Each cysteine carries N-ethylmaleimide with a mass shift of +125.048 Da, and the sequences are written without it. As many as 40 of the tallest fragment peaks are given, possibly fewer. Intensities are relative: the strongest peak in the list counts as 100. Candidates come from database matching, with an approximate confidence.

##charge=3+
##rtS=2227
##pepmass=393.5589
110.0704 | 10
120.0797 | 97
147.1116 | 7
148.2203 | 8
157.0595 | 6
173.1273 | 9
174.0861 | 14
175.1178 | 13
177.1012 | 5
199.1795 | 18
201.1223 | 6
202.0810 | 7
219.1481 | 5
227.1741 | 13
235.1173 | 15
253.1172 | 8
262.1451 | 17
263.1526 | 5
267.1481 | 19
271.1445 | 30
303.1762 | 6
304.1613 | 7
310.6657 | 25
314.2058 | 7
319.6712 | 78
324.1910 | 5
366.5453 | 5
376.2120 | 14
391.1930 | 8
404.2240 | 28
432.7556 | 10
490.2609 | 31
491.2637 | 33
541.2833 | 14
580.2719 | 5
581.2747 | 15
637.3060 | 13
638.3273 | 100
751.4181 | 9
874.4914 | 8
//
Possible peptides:
  NSILLPHTAGR: 99%
Modified residues: none
Formula: C51H87N17O15
Calculated mass: 1177.6568 Da
Mass error: -1.6 ppm
Share of listed intensity explained: 58%
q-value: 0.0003
Observed mass: 1177.655 Da
Peak assignments: 110.0704 is imm(H); 173.1273 is int. SI-CO; 174.0861 is a2; 175.1178 is y1; 199.1795 is int. IL-CO; 201.1223 is int. SI; 202.0810 is b2; 227.1741 is int. IL; 235.1173 is int. PH; 271.1445 is y5++; 303.1762 is y3; 310.6657 is y6-H2O++; 314.2058 is int. SIL; 319.6712 is y6++; 376.2120 is y7++; 404.2240 is y4; 432.7556 is y8++; 541.2833 is y5; 638.3273 is y6; 751.4181 is y7

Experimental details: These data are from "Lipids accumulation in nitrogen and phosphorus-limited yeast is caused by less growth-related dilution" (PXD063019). Species in the dataset: Yarrowia lipolytica and Rhodotorula toruloides. Sample details: strain: IFO0880; material: cells; method: label-free data-dependent acquisition, Orbitrap Fusion Lumos. Proteins were cut into peptides with trypsin. Fragmentation was carried out by HCD.